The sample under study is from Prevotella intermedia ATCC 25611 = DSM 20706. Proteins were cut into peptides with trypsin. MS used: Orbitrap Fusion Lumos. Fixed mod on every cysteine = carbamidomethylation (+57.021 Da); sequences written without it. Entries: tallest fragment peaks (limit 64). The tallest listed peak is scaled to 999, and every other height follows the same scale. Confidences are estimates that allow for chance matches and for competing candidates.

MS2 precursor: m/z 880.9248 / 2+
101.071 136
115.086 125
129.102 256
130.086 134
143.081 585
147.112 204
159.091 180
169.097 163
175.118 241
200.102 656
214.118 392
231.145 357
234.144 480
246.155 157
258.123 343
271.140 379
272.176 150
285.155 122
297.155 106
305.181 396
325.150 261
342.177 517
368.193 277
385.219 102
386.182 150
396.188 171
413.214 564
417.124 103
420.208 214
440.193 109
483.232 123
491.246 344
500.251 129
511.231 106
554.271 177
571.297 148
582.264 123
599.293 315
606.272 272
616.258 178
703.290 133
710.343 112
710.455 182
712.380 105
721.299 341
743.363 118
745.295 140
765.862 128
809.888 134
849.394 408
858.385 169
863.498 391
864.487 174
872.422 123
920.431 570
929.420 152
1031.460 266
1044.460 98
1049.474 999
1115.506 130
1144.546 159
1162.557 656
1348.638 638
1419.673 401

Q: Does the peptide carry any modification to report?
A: Nope.

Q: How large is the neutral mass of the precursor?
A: A neutral mass of 1759.835 Da follows from (m/z − 1.00728) × 2.

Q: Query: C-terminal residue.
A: Lysine (K)

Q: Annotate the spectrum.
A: 147.112 is y1 +K, 234.144 is y2 +S, 305.181 is y3 +A, 420.208 is y4 +D, 491.246 is y5 +A, 606.272 is y6 +D, 721.299 is y7 +D, 849.394 is y8 +K, 920.431 is y9 +A, 1049.474 is y10 +E, 1162.557 is y11 +I, 1348.638 is y12 +W, 1419.673 is y13 +A, 710.343 is y13^2+, 809.888 is y15^2+ +AQ, 143.081 is b2 +AA, 214.118 is b3 +A, 342.177 is b4 +Q, 413.214 is b5 +A, 599.293 is b6 +W, 712.380 is b7 +I, 129.102 is y1-H2O, 130.086 is y1-NH3, 703.290 is y7-H2O, 1031.460 is y10-H2O, 1144.546 is y11-H2O, 765.862 is y14-NH3^2+, 325.150 is b4-NH3, 396.188 is b5-NH3, 582.264 is b6-NH3, 115.086 is a2, 385.219 is a5, 571.297 is a6, 200.102 is internal AQ, 258.123 is internal AW, 271.140 is internal AAQ, 386.182 is internal QAW, 417.124 is internal DDAD, 500.251 is internal AWIE, 101.071 is Imm-Q, 159.091 is Imm-W

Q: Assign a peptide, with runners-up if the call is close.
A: AAAQAWIEAKDDADASK
Assignment confidence: 99%

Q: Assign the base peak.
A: The ion y10 accounts for m/z 1049.474: the last 10 residues (EAKDDADASK), charge 1+.

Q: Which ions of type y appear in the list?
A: y1, y2, y3, y4, y5, y6, y7, y8, y9, y10, y11, y12, y13 and y15.

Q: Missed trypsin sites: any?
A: 1; cleavage was missed after K10.